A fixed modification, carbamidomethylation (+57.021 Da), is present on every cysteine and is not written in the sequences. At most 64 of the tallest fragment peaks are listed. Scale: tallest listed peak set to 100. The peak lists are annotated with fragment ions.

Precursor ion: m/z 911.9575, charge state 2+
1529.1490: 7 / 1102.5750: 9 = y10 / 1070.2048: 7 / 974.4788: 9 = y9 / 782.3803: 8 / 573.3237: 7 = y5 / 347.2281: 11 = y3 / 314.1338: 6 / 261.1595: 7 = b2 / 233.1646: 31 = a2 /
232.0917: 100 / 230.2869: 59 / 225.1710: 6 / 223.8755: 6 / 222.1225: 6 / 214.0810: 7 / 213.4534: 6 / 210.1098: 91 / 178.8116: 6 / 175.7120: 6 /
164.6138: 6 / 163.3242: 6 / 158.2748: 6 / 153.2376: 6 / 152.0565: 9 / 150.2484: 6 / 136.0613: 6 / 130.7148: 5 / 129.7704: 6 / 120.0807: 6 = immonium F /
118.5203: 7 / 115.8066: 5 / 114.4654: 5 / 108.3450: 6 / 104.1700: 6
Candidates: {"LFTETEKEANSPESLK": "fairly confident"}
Modifications: none | Precursor error: +0.5 ppm | Intensity explained: 17% | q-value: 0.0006 | Protein match: Synaptotagmin-4 (Syt4, P40749) | Position in protein: 125-140 | Precursor neutral mass: 1821.900 Da

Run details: Species of origin: Mus musculus. Proteins were cut into peptides with trypsin. Recorded on Q Exactive HF. Fragment peaks have been charge-reduced to 1+ wherever their charge could be determined.